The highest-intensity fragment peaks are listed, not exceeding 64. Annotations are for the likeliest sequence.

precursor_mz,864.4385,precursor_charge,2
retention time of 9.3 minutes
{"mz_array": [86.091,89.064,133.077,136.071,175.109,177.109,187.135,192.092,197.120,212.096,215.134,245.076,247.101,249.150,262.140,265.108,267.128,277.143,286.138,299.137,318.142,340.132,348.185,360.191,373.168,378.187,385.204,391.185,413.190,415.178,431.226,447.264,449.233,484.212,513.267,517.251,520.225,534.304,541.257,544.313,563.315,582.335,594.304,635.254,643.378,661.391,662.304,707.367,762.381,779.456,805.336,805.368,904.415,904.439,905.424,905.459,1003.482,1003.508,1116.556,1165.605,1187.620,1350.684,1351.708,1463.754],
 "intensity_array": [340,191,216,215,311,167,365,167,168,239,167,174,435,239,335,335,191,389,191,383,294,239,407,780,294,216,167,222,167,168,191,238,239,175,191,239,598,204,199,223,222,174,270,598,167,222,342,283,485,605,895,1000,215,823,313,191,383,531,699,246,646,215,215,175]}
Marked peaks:
* 262.140 = y2
* 286.138 = internal-GLD
* 360.191 = b3-H2O
* 373.168 = y3-H2O
* 391.185 = y3
* 447.264 = internal-YALV
* 513.267 = a4
* 520.225 = y4
* 541.257 = b4
* 594.304 = y11++
* 635.254 = y5
* 707.367 = b6-H2O
* 805.368 = y7
* 904.415 = y8
* 1003.482 = y9
* 1116.556 = y10
* 1187.620 = y11
* 1350.684 = y12
* 1463.754 = y13
Likeliest peptide: YTLYALVVGLDEEDK (99%)
Modifications: none | Calculated mass: 1726.8665 Da | Share of listed intensity explained: 37% | Backbone bonds with an ion: 11 of 14 | Order not fixed by the main ion series: Y1-T2, G9-L10, D14-K15

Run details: Protease used: trypsin.